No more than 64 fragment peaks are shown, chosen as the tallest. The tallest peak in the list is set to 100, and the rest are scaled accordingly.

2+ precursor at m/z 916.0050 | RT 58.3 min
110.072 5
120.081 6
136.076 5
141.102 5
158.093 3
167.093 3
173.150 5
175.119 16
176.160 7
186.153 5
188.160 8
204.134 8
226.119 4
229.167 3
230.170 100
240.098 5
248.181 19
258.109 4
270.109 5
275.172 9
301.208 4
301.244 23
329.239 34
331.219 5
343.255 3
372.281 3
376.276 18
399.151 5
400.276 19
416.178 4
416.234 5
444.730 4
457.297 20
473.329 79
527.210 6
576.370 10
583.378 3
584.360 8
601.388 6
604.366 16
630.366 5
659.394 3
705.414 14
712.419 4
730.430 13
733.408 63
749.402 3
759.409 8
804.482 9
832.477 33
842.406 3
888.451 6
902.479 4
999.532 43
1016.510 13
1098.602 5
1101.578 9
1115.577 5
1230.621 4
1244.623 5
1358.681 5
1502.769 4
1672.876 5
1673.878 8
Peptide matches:
1) [TMT6plex]-VAGFEVPGDEQPK[TMT6plex], very strong
Mods: a TMT 6/10/11-plex tag on the N-terminus and a TMT 6/10/11-plex tag on K13; Monoisotopic mass: 1829.9929 Da; Backbone bonds with an ion: 11 of 12; Species: Synechococcus elongatus; Neutral mass: 1829.995 Da
Peak identities:
110.072 5 unknown
120.081 6 immonium F
136.076 5 unknown
141.102 5 unknown
158.093 3 unknown
167.093 3 unknown
173.150 5 unknown
175.119 16 unknown
176.160 7 unknown
186.153 5 unknown
188.160 8 unknown
204.134 8 unknown
226.119 4 QP internal
229.167 3 unknown
230.170 100 whole tag
240.098 5 EQ-18 internal
248.181 19 unknown
258.109 4 EQ internal
270.109 5 PGD internal
275.172 9 unknown
301.208 4 unknown
301.244 23 a1
329.239 34 b1
331.219 5 unknown
343.255 3 unknown
372.281 3 a2
376.276 18 y1
399.151 5 PGDE internal
400.276 19 b2
416.178 4 unknown
416.234 5 unknown
444.730 4 unknown
457.297 20 b3
473.329 79 y2
527.210 6 PGDEQ internal
576.370 10 a4
583.378 3 y3-18
584.360 8 y3-17
601.388 6 y3
604.366 16 b4
630.366 5 unknown
659.394 3 unknown
705.414 14 a5
712.419 4 y4-18
730.430 13 y4
733.408 63 b5
749.402 3 unknown
759.409 8 unknown
804.482 9 a6
832.477 33 b6
842.406 3 unknown
888.451 6 unknown
902.479 4 y6
999.532 43 y7
1016.510 13 unknown
1098.602 5 y8
1101.578 9 b9
1115.577 5 unknown
1230.621 4 b10
1244.623 5 unknown
1358.681 5 b11
1502.769 4 y12
1672.876 5 unknown
1673.878 8 unknown

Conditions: Sample source (organism): Synechococcus elongatus PCC 7942 = FACHB-805. Proteomic analysis of a Synechococcus elongatus PCC 7942 strain engineered for inducible sucrose secretion, to see how sucrose export changes the proteome. Samples were TMT-labelled and pooled, so the single run holds several conditions mixed together. The sample: strain: PCC 7942. The peptides result from digestion with trypsin. The experiment used Q Exactive HF as its mass spectrometer.